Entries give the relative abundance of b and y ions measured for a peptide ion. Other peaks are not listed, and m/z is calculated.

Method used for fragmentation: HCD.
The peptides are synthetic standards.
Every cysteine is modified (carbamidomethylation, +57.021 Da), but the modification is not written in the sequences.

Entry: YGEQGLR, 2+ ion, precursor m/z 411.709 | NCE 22
175.1190 [0.09] [y(1)]
221.0921 [0.37] [b(2)]
237.1452 [0.01] [y(4)^2]
288.2030 [0.03] [y(2)]
301.6665 [0.05] [y(5)^2]
330.1772 [0.02] [y(6)^2]
345.2245 [0.35] [y(3)]
350.1347 [0.16] [b(3)]
473.2831 [0.37] [y(4)]
478.1932 [0.06] [b(4)]
535.2147 [0.01] [b(5)]
602.3256 [0.41] [y(5)]
648.2988 [0.01] [b(6)]
659.3471 [1.00] [y(6)]

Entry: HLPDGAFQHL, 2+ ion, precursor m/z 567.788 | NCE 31
132.1019 [0.03] [y(1)]
251.1503 [1.00] [b(2)]
269.1608 [0.24] [y(2)]
397.2194 [0.07] [y(3)]
442.7167 [0.03] [y(8)^2]
502.2408 [0.03] [b(9)^2]
544.2878 [0.03] [y(4)]
591.2885 [0.05] [b(6)]
615.3250 [0.03] [y(5)]
672.3464 [0.12] [y(6)]
787.3734 [0.04] [y(7)]
866.4155 [0.16] [b(8)]
884.4261 [0.76] [y(8)]
997.5101 [0.04] [y(9)]

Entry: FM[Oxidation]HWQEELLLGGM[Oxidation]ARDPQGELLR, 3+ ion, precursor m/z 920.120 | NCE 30
175.1190 [0.23] [y(1)]
295.1111 [0.20] [b(2)]
401.2871 [0.09] [y(3)]
432.1700 [0.52] [b(3)]
618.2493 [0.18] [b(4)]
708.3566 [0.23] [y(13)^2]
746.3079 [0.16] [b(5)]
764.8987 [0.17] [y(14)^2]
812.4625 [1.00] [y(7)]
821.4407 [0.14] [y(15)^2]
973.9480 [0.11] [b(16)^2]
1007.0253 [0.19] [y(18)^2]
1071.0546 [0.49] [y(19)^2]
1164.0942 [0.49] [y(20)^2]
1232.6237 [0.19] [y(21)^2]

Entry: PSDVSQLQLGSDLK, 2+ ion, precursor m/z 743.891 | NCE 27
147.1128 [0.10] [y(1)]
185.0921 [0.19] [b(2)]
260.1969 [0.26] [y(2)]
300.1190 [0.66] [b(3)]
375.2238 [0.06] [y(3)]
399.1874 [0.46] [b(4)]
462.2558 [0.07] [y(4)]
486.2195 [0.14] [b(5)]
519.2773 [0.41] [y(5)]
614.2780 [0.11] [b(6)]
632.3614 [0.36] [y(6)]
695.3646 [0.02] [y(13)^2]
727.3621 [0.16] [b(7)]
760.4199 [0.33] [y(7)]
855.4207 [0.12] [b(8)]
873.5040 [0.42] [y(8)]
968.5048 [0.10] [b(9)]
1001.5626 [0.25] [y(9)]
1025.5262 [0.01] [b(10)]
1088.5946 [1.00] [y(10)]
1187.6631 [0.21] [y(11)]
1227.5852 [0.14] [b(12)]
1302.6899 [0.32] [y(12)]
1340.6692 [0.02] [b(13)]
1389.7220 [0.32] [y(13)]

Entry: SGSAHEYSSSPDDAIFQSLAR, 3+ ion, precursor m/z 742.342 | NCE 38
145.0608 [0.02] [b(2)]
175.1190 [0.27] [y(1)]
232.0928 [0.01] [b(3)]
246.1561 [0.11] [y(2)]
285.1194 [0.01] [b(6)^2]
287.6690 [0.01] [y(5)^2]
359.2401 [0.08] [y(3)]
361.2032 [0.01] [y(6)^2]
410.1670 [0.01] [b(8)^2]
440.1888 [0.20] [b(5)]
446.2722 [0.35] [y(4)]
569.2314 [0.33] [b(6)]
574.3307 [0.35] [y(5)]
616.8171 [0.01] [y(11)^2]
660.7524 [0.02] [b(13)^2]
696.2709 [0.01] [b(14)^2]
721.3992 [1.00] [y(6)]
732.2947 [0.19] [b(7)]
819.3268 [0.11] [b(8)]
834.4832 [0.25] [y(7)]
890.3765 [0.01] [b(17)^2]
905.5203 [0.11] [y(8)]
906.3588 [0.04] [b(9)]
993.3908 [0.10] [b(10)]
1020.5472 [0.08] [y(9)]
1135.5742 [0.08] [y(10)]
1205.4706 [0.02] [b(12)]
1232.6270 [0.05] [y(11)]
1320.4974 [0.04] [b(13)]
1391.5345 [0.05] [b(14)]

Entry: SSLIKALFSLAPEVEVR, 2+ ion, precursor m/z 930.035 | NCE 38
175.0713 [0.16] [b(2)]
175.1190 [0.44] [y(1)]
274.1874 [0.70] [y(2)]
288.1554 [0.96] [b(3)]
401.2395 [0.31] [b(4)]
403.2299 [0.09] [y(3)]
502.2984 [0.39] [y(4)]
529.3344 [0.06] [b(5)]
600.3715 [0.56] [b(6)]
631.3409 [0.02] [y(5)]
713.4556 [0.12] [b(7)]
728.3937 [0.63] [y(6)]
729.9194 [0.03] [y(13)^2]
799.4308 [0.55] [y(7)]
912.5149 [0.32] [y(8)]
947.5560 [0.01] [b(9)]
999.5469 [0.83] [y(9)]
1146.6154 [1.00] [y(10)]
1259.6995 [0.67] [y(11)]
1330.7366 [0.80] [y(12)]
1458.8315 [0.27] [y(13)]
1571.9155 [0.03] [y(14)]

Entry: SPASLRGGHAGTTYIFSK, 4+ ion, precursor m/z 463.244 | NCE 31
147.1128 [0.39] [y(1)]
185.0921 [0.24] [b(2)]
234.1448 [0.78] [y(2)]
247.6523 [0.02] [y(4)^2]
256.1292 [0.07] [b(3)]
288.4876 [0.04] [b(9)^3]
329.1840 [0.02] [y(5)^2]
331.1738 [0.04] [b(11)^3]
381.2133 [1.00] [y(3)]
432.2278 [0.20] [b(9)^2]
467.7463 [0.10] [b(10)^2]
494.2973 [0.44] [y(4)]
496.2570 [0.35] [b(11)^2]
503.2720 [0.11] [y(14)^3]
532.2827 [0.09] [y(15)^3]
546.7809 [0.13] [b(12)^2]
555.9617 [0.39] [y(16)^3]
562.7904 [0.02] [y(10)^2]
588.3127 [0.53] [y(17)^3]
597.3047 [0.10] [b(13)^2]
657.3607 [0.47] [y(5)]
678.8364 [0.04] [b(14)^2]
726.3893 [0.06] [b(8)]
735.3784 [0.02] [b(15)^2]
758.4083 [0.27] [y(6)]
797.9205 [0.10] [y(15)^2]
833.4390 [0.12] [y(16)^2]
859.4560 [0.12] [y(7)]
863.4482 [0.05] [b(9)]
916.4775 [0.26] [y(8)]
987.5146 [0.10] [y(9)]

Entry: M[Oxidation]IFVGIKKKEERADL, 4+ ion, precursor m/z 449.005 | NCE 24
132.1019 [0.04] [y(1)]
261.1267 [0.03] [b(2)]
372.8839 [0.03] [y(9)^3]
408.1952 [0.01] [b(3)]
410.5786 [0.01] [y(10)^3]
429.5858 [0.19] [y(11)^3]
462.6086 [0.24] [y(12)^3]
474.2671 [0.03] [y(4)]
494.7747 [0.03] [y(8)^2]
511.6313 [1.00] [y(13)^3]
549.3260 [0.26] [y(14)^3]
554.6396 [0.02] [b(14)^3]
558.8222 [0.11] [y(9)^2]
603.3097 [0.01] [y(5)]
615.3643 [0.01] [y(10)^2]
643.8750 [0.23] [y(11)^2]
693.4092 [0.07] [y(12)^2]
732.3522 [0.01] [y(6)]
766.9434 [0.02] [y(13)^2]

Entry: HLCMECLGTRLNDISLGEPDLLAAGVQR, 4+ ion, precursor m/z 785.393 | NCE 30
175.1190 [0.18] [y(1)]
251.1503 [0.32] [b(2)]
303.1775 [0.06] [y(2)]
402.2459 [0.07] [y(3)]
411.1809 [0.05] [b(3)]
416.1509 [0.02] [b(6)^2]
459.2674 [0.47] [y(4)]
520.2984 [0.29] [y(10)^2]
530.3045 [0.59] [y(5)]
542.2214 [0.03] [b(4)]
600.9445 [0.04] [b(15)^3]
601.3416 [1.00] [y(6)]
657.6464 [0.02] [b(17)^3]
671.2640 [0.04] [b(5)]
686.3201 [0.04] [b(11)^2]
713.3884 [0.02] [y(14)^2]
713.3903 [0.02] [y(20)^3]
714.4257 [0.51] [y(7)]
743.3416 [0.06] [b(12)^2]
800.8551 [0.38] [b(13)^2]
827.5098 [0.18] [y(8)]
831.2946 [0.04] [b(6)]
857.3971 [0.24] [b(14)^2]
870.4222 [0.02] [b(23)^3]
900.9131 [0.34] [b(15)^2]
942.5367 [0.15] [y(9)]
957.4551 [0.14] [b(16)^2]
963.4736 [0.02] [y(26)^3]
985.9659 [0.20] [b(17)^2]
1019.0580 [0.02] [y(19)^2]
1039.5895 [0.58] [y(10)]
1050.4872 [0.55] [b(18)^2]
1156.5270 [0.25] [b(20)^2]
1168.6321 [0.03] [y(11)]
1213.0691 [0.08] [b(21)^2]
1225.6536 [0.05] [y(12)]